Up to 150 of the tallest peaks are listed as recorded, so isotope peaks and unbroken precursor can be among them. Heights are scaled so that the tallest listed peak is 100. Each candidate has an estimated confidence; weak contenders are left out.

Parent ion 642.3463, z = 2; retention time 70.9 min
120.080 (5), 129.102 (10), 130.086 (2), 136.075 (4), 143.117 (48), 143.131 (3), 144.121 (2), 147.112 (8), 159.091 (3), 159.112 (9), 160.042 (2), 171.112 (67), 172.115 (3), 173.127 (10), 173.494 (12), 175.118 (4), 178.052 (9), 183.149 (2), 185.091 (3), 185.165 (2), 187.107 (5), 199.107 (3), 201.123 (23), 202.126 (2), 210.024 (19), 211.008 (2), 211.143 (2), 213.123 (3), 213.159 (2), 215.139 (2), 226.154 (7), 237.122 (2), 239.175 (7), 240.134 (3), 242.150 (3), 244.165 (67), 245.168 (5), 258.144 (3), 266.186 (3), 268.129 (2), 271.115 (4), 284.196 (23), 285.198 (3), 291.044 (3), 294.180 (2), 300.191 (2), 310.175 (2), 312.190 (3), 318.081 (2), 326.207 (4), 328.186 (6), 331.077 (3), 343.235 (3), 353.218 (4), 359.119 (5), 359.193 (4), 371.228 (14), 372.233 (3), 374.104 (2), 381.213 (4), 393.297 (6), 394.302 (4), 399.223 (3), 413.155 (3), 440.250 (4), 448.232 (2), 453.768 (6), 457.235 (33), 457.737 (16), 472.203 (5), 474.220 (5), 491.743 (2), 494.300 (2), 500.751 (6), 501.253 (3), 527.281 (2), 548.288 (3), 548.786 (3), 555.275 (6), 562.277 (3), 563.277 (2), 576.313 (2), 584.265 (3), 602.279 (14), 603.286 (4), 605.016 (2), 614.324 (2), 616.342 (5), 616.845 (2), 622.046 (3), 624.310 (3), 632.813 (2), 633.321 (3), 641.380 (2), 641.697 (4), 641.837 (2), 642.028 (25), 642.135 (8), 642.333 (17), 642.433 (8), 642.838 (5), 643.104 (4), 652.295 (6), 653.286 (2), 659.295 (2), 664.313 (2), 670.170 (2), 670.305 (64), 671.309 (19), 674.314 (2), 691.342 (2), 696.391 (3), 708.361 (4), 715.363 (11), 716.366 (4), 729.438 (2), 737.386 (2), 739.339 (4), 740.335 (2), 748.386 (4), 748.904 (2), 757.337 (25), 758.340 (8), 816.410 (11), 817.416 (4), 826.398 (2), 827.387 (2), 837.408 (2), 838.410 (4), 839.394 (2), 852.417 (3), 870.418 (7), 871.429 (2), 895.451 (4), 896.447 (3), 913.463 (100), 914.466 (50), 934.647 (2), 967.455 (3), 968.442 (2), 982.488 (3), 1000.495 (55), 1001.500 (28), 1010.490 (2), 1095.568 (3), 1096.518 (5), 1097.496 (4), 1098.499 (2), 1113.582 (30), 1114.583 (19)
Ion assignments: 129.102: y1-18, 130.086: y1-17, 143.117: a2, 144.121: a2 isotope, 147.112: y1, 171.112: b2, 172.115: b2 isotope, 173.127: int(LS-28), 185.091: int(SP), 185.165: int(VL-28), 199.107: int(PT), 201.123: int(LS), 202.126: int(LS) isotope, 213.159: int(VL), 215.139: int(TI), 226.154: y2-18, 242.150: int(IQ), 244.165: y2, 245.168: y2 isotope, 266.186: b3-18, 284.196: b3, 285.198: b3 isotope, 294.180: int(PTI-18), 300.191: int(VLS), 312.190: int(PTI), 343.235: a4, 353.218: b4-18, 359.119: int(QDD), 359.193: y3, 371.228: b4, 372.233: b4 isotope, 399.223: int(LSPT), 440.250: int(PTIQ), 448.232: y8-18^2+, 457.235: y8^2+, 457.737: y8^2+ isotope, 472.203: int(IQDD), 474.220: y4, 491.743: y9-18^2+, 500.751: y9^2+, 501.253: y9^2+ isotope, 548.288: y10-18^2+, 548.786: y10-17^2+, 555.275: int(PTIQD), 584.265: y5-18, 602.279: y5, 603.286: y5 isotope, 670.305: int(PTIQDD), 671.309: int(PTIQDD) isotope, 715.363: y6, 716.366: y6 isotope, 816.410: y7, 817.416: y7 isotope, 895.451: y8-18, 896.447: y8-18 isotope, 913.463: y8, 914.466: y8 isotope, 982.488: y9-18, 1000.495: y9, 1001.500: y9 isotope, 1095.568: y10-18, 1113.582: y10, 1114.583: y10 isotope
Call: AVLSPTIQDDPK
ID confidence: confident, 99%
Share of listed intensity explained: 70%; Bonds covered: 10 of 11; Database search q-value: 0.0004; Species: Mus musculus; Termini: one end was not made by the enzyme

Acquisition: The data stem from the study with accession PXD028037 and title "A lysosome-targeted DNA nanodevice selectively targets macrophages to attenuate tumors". Species sampled: Mus musculus. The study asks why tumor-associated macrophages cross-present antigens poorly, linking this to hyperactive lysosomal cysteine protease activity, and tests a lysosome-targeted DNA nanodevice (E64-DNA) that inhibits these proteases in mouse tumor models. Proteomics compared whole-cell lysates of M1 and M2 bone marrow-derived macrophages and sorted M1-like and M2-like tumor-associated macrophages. Digested with trypsin. Instrument: Orbitrap Fusion Lumos; fragmentation: HCD.